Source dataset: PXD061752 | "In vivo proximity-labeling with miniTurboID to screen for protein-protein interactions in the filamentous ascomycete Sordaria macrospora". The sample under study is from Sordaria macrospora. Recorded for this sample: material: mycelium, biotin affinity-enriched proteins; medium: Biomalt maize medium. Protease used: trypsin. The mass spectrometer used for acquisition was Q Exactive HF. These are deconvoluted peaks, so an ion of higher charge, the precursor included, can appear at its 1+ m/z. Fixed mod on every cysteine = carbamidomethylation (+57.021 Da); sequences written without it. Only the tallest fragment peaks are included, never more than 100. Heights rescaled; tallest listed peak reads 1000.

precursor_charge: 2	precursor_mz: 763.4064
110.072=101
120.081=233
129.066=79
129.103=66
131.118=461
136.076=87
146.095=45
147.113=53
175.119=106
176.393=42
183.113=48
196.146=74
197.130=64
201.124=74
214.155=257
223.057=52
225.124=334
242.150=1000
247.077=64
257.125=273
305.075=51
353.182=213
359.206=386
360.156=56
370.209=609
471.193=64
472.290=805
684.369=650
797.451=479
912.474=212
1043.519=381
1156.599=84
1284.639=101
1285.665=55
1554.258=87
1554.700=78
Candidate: IQQIMDLPDLPSR
Chance of being right: 0.99
Modified residues: none | Formula: C66H112N18O21S | Monoisotopic mass: 1524.7970 Da | Share of listed intensity explained: 76% | Measured neutral mass: 1524.798 Da | Order taken from the database: I1-Q2, P8-D9, P11-S12
Matched peaks: 175.119 y1, 359.206 y3, 472.290 y4, 684.369 y6, 797.451 y7, 912.474 y8, 1043.519 y9, 1156.599 y10, 242.150 b2, 370.209 b3, 225.124 b2-17, 353.182 b3-17, 214.155 a2, 247.077 int(MD), 257.125 int(QQ), 360.156 int(IMD)